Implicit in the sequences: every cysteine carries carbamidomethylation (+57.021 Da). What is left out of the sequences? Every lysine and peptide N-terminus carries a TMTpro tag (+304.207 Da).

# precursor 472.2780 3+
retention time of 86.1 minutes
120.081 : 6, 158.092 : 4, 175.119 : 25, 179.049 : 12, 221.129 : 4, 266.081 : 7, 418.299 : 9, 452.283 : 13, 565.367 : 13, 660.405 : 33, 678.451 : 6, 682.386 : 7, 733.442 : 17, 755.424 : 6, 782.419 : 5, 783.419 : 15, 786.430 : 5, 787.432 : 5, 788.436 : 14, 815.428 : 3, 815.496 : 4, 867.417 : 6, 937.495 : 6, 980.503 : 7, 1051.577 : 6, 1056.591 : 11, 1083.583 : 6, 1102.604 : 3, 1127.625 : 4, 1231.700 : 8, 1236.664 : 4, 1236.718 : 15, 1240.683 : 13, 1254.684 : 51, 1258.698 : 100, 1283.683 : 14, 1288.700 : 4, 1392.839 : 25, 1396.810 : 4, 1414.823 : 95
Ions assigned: 175.119: y1; 660.405: y6; 418.299: b1; 755.424: b4; 1056.591: b7; 1127.625: b8; 158.092: y1-NH3; 867.417: y8-NH3; 980.503: y9-NH3; 1414.823: precursor
Leading candidate: LLSDISTALR with a sodium ion in place of a proton (+21.982 Da) (unlocalised) (prob. 90%)

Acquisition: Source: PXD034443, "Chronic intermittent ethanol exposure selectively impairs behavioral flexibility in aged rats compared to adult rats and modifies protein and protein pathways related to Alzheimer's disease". The sample comes from Rattus norvegicus. Sample details: material: hippocampus; time: young adult (8 weeks old at start); tmt mix: ethanol gavage and water gavage rats; fraction: 14. Digestion enzyme: trypsin. Acquisition instrument: Q Exactive HF.